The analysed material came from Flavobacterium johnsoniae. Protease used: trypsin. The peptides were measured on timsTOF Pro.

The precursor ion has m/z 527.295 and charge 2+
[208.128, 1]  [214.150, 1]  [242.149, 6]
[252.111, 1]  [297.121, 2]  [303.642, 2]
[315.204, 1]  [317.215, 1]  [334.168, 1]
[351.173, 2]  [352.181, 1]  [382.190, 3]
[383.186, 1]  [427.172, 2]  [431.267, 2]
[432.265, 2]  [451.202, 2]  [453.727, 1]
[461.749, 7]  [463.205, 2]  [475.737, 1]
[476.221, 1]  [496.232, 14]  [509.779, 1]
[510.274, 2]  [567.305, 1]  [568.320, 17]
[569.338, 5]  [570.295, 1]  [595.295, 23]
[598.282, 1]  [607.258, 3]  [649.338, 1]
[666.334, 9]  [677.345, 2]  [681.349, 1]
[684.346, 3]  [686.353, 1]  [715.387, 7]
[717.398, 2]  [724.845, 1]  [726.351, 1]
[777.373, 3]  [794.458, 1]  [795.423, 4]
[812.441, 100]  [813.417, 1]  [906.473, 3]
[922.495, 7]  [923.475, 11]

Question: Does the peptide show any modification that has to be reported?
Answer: The answer is no.

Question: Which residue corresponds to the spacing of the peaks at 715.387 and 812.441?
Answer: The spacing of 97.054 matches proline (P), whose residue mass is 97.053.

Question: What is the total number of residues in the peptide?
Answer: Residues: 9.

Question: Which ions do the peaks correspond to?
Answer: 317.215: y3; 568.320: y5; 715.387: y6; 812.441: y7; 242.149: b2; 923.475: y8-NH3; 382.190: internal-PFH; 496.232: internal-PFHN; 595.295: internal-PFHNV; 666.334: internal-PFHNVA

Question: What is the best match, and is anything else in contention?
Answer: IQPFHNVAK
How sure: very strong
Other possibilities: none